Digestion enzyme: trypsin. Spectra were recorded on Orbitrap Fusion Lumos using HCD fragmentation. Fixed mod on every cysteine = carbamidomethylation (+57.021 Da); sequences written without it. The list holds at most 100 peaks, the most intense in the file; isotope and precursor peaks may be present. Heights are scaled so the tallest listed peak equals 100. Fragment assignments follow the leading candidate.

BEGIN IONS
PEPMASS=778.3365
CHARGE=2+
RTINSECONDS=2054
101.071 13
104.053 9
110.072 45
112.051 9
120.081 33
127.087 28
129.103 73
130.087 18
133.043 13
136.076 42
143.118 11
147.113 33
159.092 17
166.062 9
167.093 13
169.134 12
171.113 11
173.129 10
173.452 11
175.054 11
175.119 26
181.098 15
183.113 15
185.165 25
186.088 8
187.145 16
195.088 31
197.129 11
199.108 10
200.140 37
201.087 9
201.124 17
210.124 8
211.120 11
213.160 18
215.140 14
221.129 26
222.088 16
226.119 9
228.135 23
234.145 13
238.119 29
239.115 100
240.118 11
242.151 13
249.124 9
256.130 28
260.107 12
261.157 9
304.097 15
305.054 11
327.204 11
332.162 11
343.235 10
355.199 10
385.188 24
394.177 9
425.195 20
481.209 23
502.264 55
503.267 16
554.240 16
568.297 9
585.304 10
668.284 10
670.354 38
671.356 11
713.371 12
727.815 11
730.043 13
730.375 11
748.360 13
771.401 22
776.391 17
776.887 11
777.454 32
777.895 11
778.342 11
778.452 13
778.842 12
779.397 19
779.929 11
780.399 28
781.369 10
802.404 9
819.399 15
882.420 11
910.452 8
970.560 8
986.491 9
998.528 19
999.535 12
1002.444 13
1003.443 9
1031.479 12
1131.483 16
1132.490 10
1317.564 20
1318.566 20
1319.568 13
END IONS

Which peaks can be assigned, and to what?
y1 147.113, y2 234.145, y3 394.177, y4 481.209, y8 1002.444, y9 1131.483, y10 1317.564, y11^2+ 727.815, b2 239.115, b3 425.195, b4 554.240, y1-H2O 129.103, y1-NH3 130.087, a2 211.120, p^2+ 778.342, imm H 110.072, imm F 120.081, imm C(cam) 133.043, imm W 159.092, b2 M+1 240.118, p^2+ M+1 778.842, y8 M+1 1003.443, y9 M+1 1132.490, y10 M+1 1318.566, y10 M+2 1319.568

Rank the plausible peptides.
1. THWETCFLSCSK | 0.99

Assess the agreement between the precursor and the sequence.
A theoretical m/z of 778.3370 puts the error at -0.7 ppm.

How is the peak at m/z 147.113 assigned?
The peak at m/z 147.113 is y1: the last residue (K), charge 1+.

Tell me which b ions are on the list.
b2, b3 and b4.

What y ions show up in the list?
y1, y2, y3, y4, y8, y9, y10 and y11.